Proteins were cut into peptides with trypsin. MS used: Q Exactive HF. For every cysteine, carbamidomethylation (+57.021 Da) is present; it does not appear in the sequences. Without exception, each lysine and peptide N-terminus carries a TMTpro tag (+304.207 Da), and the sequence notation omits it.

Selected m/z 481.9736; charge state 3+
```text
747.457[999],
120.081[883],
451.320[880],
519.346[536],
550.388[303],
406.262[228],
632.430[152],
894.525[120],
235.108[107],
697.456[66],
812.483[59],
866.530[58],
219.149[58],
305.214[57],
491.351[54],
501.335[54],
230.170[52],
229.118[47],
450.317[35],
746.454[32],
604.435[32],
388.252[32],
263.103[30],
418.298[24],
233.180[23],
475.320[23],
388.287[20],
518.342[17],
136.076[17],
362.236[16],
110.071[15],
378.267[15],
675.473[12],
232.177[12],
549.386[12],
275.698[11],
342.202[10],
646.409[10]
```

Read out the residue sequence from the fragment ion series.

The precursor at m/z 481.9736 with charge 3+ has a neutral mass of 1442.899 Da.

y series (read from the C-terminus; start 19.018, water plus a proton):
y1 451.320: +432.302 = K(+304.21)
y2 550.388: +99.068 = V
y3 697.456: +147.068 = F
y4 812.483: +115.027 = D
MH+ - last y ion: 631.42 = an unassigned stretch

Reading from the N-terminal end, the b series starts at a proton (1.007):
b1 406.262: +405.255 = T with the terminal +304.21
b2 519.346: +113.084 = L/I
b3 632.430: +113.084 = L/I
b4 747.457: +115.027 = D
b5 894.525: +147.068 = F
From the last b ion to the whole peptide (MH+, less water): 531.37 = maybe K(+304.21) + V; order not shown

The spectrum matches TLIDFVK, whose calculated mass is 1442.899 Da. Telling L from I takes more than these masses.

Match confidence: 99%
Fragment matches:
- 451.32: y1 +K
- 550.39: y2 +V
- 275.70: y2++
- 697.46: y3 +F
- 812.48: y4 +D
- 406.26: b1 +T
- 519.35: b2 +L
- 632.43: b3 +I
- 747.46: b4 +D
- 894.53: b5 +F
- 501.34: b2-H2O
- 378.27: a1
- 491.35: a2
- 604.44: a3
- 866.53: a5
- 229.12: int. ID
- 235.11: int. DF-CO
- 263.10: int. DF
- 342.20: int. LID
- 120.08: imm F
- 305.21: intact tag